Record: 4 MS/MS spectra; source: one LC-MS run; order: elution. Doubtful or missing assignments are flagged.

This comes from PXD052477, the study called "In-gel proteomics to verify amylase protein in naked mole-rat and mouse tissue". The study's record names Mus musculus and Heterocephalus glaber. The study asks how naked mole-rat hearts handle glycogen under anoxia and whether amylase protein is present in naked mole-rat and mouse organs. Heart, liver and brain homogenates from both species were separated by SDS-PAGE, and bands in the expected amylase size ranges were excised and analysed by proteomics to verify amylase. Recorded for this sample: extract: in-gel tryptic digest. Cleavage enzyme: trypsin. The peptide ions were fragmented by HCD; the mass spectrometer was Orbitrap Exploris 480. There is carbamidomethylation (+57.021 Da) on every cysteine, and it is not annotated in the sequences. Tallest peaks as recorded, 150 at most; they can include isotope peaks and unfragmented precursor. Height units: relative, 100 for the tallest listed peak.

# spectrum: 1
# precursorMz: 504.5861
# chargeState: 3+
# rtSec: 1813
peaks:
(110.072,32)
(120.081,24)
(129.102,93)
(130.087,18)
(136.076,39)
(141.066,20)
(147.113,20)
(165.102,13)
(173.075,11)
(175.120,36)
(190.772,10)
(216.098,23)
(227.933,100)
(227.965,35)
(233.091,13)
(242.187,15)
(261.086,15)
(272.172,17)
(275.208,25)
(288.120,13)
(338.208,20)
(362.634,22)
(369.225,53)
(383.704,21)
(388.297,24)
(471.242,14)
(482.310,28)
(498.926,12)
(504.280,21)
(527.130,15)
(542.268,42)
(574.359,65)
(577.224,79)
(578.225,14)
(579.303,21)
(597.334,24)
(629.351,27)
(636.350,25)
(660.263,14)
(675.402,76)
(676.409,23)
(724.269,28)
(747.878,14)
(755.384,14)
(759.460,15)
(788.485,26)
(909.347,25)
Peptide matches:
1. D(-h2o)YTSGAM(ox)LTGELKK 0.70
2. DYT(-h2o)SGAM(ox)LTGELKK 0.10
3. DYTS(-h2o)GAM(ox)LTGELKK 0.05
Too few site-determining ions to place the modification firmly.
Ion assignments, taking the likeliest candidate: 147.113 -> y1; 275.208 -> y2; 388.297 -> y3; 574.359 -> y5; 675.402 -> y6; 338.208 -> y6²⁺; 788.485 -> y7; 261.086 -> b2; 577.224 -> b6; 724.269 -> b7; 129.102 -> y1-H2O; 130.087 -> y1-NH3; 660.263 -> b7-CH4SO; 233.091 -> a2; 216.098 -> SGA internal; 288.120 -> TGE internal; 136.076 -> imm. Y; 578.225 -> b6 isotope; 676.409 -> y6 isotope

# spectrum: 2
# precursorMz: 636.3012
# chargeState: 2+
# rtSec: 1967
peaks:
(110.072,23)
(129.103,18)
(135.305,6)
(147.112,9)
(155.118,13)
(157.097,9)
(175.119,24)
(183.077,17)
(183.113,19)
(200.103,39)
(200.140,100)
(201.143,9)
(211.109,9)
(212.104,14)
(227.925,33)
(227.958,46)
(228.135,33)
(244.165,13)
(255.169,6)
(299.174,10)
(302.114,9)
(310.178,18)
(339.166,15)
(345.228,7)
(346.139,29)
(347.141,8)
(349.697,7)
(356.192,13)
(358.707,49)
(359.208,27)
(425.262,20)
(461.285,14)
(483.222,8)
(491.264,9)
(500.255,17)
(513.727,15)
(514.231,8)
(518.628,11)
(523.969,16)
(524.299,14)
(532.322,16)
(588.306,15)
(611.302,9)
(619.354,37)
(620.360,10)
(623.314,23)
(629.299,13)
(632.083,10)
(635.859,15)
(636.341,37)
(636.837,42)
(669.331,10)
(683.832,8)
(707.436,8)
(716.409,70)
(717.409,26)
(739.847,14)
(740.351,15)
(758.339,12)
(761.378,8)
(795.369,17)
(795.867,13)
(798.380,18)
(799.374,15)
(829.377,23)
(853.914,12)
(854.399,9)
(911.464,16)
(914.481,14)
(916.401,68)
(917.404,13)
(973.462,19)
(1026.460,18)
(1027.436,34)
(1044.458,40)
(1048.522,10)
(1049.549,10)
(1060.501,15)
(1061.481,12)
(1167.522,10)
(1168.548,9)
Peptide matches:
1. NLQSAEEW(kyn)YK 0.90
Molecular formula: C56H82N14O20
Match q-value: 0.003
Ion assignments: 147.112 -> y1; 310.178 -> y2; 500.255 -> y3; 629.299 -> y4; 758.339 -> y5; 829.377 -> y6; 916.401 -> y7; 1044.458 -> y8; 228.135 -> b2; 356.192 -> b3; 129.103 -> y1-H2O; 483.222 -> y3-NH3; 1026.460 -> y8-H2O; 1027.436 -> y8-NH3; 513.727 -> y8-H2O²⁺; 211.109 -> b2-NH3; 339.166 -> b3-NH3; 200.140 -> a2; 201.143 -> a2 isotope; 514.231 -> y8-H2O²⁺ isotope; 917.404 -> y7 isotope

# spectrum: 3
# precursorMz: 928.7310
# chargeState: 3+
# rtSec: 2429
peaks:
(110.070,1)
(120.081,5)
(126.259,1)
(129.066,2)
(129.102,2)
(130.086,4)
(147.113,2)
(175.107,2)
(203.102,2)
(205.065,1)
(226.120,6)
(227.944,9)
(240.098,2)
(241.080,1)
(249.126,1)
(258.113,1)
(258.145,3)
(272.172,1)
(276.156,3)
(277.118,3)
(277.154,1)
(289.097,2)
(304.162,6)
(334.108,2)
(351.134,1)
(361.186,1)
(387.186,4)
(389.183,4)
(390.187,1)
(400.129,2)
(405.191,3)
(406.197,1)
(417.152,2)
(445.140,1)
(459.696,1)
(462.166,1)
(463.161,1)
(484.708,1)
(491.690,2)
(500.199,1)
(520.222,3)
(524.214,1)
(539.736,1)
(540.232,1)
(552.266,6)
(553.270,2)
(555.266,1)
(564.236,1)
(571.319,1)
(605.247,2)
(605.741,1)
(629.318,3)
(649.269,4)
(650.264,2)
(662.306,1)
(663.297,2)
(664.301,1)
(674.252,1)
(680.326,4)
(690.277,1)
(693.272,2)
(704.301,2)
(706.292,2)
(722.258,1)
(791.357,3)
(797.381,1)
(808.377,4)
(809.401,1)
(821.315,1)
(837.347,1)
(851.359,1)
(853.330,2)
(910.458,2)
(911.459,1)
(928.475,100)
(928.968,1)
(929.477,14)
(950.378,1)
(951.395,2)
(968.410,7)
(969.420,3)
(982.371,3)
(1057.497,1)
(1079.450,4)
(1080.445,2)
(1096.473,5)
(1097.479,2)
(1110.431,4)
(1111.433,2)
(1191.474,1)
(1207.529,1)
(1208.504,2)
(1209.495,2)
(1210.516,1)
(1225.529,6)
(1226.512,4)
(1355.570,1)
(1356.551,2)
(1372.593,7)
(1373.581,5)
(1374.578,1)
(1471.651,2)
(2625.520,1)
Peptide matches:
1. TTPQYMEGM(ox)EQVFEQCQQFEEK via the M+1 peak 0.95
Molecular formula: C118H175N29O43S3
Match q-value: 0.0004
Species: Mus musculus
Ion assignments: 147.113 -> y1; 276.156 -> y2; 405.191 -> y3; 552.266 -> y4; 680.326 -> y5; 808.377 -> y6; 968.410 -> y7; 484.708 -> y7²⁺; 1096.473 -> y8; 1225.529 -> y9; 1372.593 -> y10; 1471.651 -> y11; 203.102 -> b2; 851.359 -> b7; 129.102 -> y1-H2O; 130.086 -> y1-NH3; 258.145 -> y2-H2O; 387.186 -> y3-H2O; 662.306 -> y5-H2O; 663.297 -> y5-NH3; 791.357 -> y6-NH3; 951.395 -> y7-NH3; 1079.450 -> y8-NH3; 539.736 -> y8-H2O²⁺; 540.232 -> y8-NH3²⁺; 1208.504 -> y9-NH3; 1355.570 -> y10-NH3; 704.301 -> b6-H2O; 175.107 -> a2; 205.065 -> GM(ox) internal; 226.120 -> PQ internal; 249.126 -> FE-CO internal; 277.118 -> FE internal; 289.097 -> QC internal; 334.108 -> EGM(ox) internal; 389.183 -> PQY internal; 417.152 -> QCQ internal; 462.166 -> GM(ox)EQ internal; 520.222 -> PQYM internal; 649.269 -> PQYME internal; 120.081 -> imm. F; 390.187 -> PQY internal isotope; 406.197 -> y3 isotope; 553.270 -> y4 isotope; 664.301 -> y5-NH3 isotope; 969.420 -> y7 isotope; 1080.445 -> y8-NH3 isotope; 1097.479 -> y8 isotope

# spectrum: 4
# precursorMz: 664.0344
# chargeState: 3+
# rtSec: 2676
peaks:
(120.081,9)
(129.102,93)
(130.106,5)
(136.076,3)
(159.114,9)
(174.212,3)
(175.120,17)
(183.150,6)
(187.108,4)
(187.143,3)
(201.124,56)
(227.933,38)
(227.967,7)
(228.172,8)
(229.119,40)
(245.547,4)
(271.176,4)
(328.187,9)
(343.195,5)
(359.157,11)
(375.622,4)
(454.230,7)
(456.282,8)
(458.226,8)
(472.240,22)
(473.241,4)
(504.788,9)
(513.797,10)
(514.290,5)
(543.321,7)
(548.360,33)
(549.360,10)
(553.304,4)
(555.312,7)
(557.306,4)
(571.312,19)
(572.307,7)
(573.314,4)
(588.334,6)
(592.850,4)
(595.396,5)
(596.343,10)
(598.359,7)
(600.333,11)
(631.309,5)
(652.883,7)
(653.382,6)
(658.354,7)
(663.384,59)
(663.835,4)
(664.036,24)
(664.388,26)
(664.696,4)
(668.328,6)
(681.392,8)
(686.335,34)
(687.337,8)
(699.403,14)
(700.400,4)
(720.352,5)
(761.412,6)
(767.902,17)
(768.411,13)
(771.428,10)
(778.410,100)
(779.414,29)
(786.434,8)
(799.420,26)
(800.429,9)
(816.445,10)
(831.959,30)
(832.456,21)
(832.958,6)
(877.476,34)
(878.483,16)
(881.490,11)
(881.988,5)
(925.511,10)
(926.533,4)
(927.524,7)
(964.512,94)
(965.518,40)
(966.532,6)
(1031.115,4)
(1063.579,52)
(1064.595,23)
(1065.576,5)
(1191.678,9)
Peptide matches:
1. DLVKDDIKVSVN(deam)DFIIR 0.95
Molecular formula: C89H148N22O29
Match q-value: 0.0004
Species: Mus musculus
Ion assignments: 175.120 -> y1; 548.360 -> y4; 778.410 -> y6; 877.476 -> y7; 964.512 -> y8; 1063.579 -> y9; 1191.678 -> y10; 596.343 -> y10²⁺; 652.883 -> y11²⁺; 767.902 -> y13²⁺; 831.959 -> y14²⁺; 881.490 -> y15²⁺; 229.119 -> b2; 328.187 -> b3; 456.282 -> b4; 571.312 -> b5; 686.335 -> b6; 799.420 -> b7; 927.524 -> b8; 513.797 -> b9²⁺; 557.306 -> b10²⁺; 271.176 -> y2-NH3; 553.304 -> b5-H2O; 668.328 -> b6-H2O; 504.788 -> b9-H2O²⁺; 201.124 -> a2; 771.428 -> a7; 658.354 -> prec-NH3³⁺; 664.036 -> prec³⁺; 159.114 -> VS-CO internal; 187.108 -> VS internal; 228.172 -> VK internal; 343.195 -> VKD internal; 359.157 -> KDD internal; 458.226 -> VKDD internal; 472.240 -> KDDI internal; 120.081 -> imm. F; 473.241 -> KDDI internal isotope; 549.360 -> y4 isotope; 653.382 -> y11²⁺ isotope; 687.337 -> b6 isotope; 768.411 -> y13²⁺ isotope; 779.414 -> y6 isotope; 800.429 -> b7 isotope; 832.456 -> y14²⁺ isotope; 832.958 -> y14²⁺ 2nd isotope; 878.483 -> y7 isotope; 881.988 -> y15²⁺ isotope; 965.518 -> y8 isotope